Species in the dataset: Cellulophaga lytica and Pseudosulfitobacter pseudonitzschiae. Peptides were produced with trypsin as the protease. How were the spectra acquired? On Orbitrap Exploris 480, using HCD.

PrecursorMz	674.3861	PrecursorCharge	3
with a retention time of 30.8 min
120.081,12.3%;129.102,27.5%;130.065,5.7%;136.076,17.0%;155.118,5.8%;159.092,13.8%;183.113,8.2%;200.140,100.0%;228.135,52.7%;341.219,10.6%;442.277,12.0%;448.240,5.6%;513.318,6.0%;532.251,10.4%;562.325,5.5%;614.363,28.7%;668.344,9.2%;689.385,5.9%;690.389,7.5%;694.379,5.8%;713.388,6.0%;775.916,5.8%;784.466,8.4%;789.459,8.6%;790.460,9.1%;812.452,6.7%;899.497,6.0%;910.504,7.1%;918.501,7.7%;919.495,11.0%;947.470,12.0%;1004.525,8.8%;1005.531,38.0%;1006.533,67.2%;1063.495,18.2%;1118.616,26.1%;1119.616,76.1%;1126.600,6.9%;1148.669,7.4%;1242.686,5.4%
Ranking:
#1 QKPLILVTNDDGITAPGLR (very likely)
Formula: C89H153N25O28; Calculated monoisotopic mass: 2020.1317 Da; Share of listed intensity explained: 11%; Backbone bonds with an ion: 5 of 18; From protein: 5'-nucleotidase SurE (surE, F0RCD9); Protein's organism: Cellulophaga lytica; Neutral mass: 2020.136 Da
Identified fragments: b2-H2O(2+) (120.08) | y4 (442.28) | y5 (513.32) | y6 (614.36) | y8 (784.47) | y9 (899.50)
Likely also present: NIISEVQLETAK/2 at m/z 672.87, with b2 (228.14) | b3 (341.22) | y4 (448.24) | y6 (689.39) | y9 (1004.53)